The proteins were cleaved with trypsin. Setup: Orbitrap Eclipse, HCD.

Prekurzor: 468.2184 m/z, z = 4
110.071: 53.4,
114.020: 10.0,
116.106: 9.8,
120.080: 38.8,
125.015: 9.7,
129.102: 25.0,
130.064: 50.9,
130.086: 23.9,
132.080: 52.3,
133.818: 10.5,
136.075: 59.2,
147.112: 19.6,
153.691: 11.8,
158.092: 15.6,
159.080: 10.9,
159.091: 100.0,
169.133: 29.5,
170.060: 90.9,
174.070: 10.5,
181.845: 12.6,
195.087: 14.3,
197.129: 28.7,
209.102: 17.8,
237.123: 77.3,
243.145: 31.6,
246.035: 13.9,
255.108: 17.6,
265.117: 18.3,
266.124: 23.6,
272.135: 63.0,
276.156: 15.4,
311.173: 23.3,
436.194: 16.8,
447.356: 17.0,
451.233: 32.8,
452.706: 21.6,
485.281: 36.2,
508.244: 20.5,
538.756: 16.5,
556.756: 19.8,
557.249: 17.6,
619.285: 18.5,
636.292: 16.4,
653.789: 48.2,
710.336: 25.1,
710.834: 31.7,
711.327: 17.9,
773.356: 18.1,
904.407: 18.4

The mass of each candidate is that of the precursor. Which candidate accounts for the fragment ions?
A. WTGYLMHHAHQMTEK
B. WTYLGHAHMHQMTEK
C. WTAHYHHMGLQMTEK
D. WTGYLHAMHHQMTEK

Option: B; peptide: WTYLGHAHMHQMTEK.

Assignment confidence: 99%
What each peak is: 110.071 -> H immonium, 129.102 -> y1-H2O, 130.086 -> y1-NH3, 136.075 -> Y immonium, 147.112 -> y1, 159.091 -> W immonium, 266.124 -> GHA internal, 276.156 -> y2, 436.194 -> y11³⁺, 452.706 -> y7²⁺, 508.244 -> y4, 556.756 -> y9²⁺, 619.285 -> y5-NH3, 636.292 -> y5, 653.789 -> y11²⁺, 710.336 -> y12²⁺, 710.834 -> y12²⁺ iso1, 773.356 -> y6, 904.407 -> y7